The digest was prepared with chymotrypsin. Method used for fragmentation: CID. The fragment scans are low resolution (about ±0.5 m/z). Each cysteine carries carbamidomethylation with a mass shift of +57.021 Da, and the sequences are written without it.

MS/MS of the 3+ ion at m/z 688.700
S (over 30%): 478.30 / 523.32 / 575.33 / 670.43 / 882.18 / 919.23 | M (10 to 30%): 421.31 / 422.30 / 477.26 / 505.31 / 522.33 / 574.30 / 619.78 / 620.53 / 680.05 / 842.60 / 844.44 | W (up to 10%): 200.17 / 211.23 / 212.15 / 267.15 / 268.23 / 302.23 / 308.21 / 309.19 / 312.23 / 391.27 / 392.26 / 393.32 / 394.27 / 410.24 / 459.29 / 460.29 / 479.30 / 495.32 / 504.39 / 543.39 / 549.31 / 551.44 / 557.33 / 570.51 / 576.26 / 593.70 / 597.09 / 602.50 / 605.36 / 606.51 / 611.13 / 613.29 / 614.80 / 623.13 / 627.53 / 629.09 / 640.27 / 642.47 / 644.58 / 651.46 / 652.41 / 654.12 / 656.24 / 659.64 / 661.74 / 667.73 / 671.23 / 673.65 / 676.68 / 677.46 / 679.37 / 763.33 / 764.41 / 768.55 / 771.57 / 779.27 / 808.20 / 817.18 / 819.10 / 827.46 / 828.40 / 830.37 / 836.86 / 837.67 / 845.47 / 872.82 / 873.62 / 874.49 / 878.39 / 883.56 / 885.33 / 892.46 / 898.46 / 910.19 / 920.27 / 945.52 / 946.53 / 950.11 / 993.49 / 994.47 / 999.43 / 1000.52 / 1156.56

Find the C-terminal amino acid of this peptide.
Residue: tryptophan (W).

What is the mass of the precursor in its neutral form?
The expression (m/z − 1.00728) × 3 evaluates to 2063.078 Da.

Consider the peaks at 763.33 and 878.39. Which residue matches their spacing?
It works out to 115.06, which fits aspartate (D) (residue mass 115.03).

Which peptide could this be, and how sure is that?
{"NIYEKDDKLTPKIGFPW": "very strong, 99%"}

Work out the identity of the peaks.
a2 = 200.17, y2 = 302.23, b3 = 391.27, y11^2+ = 651.46, b6 = 763.33, b6 iso1 = 764.41, y7 = 844.44, y7 iso1 = 845.47, b7 = 878.39, b15^2+ = 882.18, y15^2+ = 919.23, y8 = 945.52, y8 iso1 = 946.53

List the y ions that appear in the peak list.
y2, y7, y8, y11 and y15.

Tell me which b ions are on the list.
b3, b6, b7 and b15.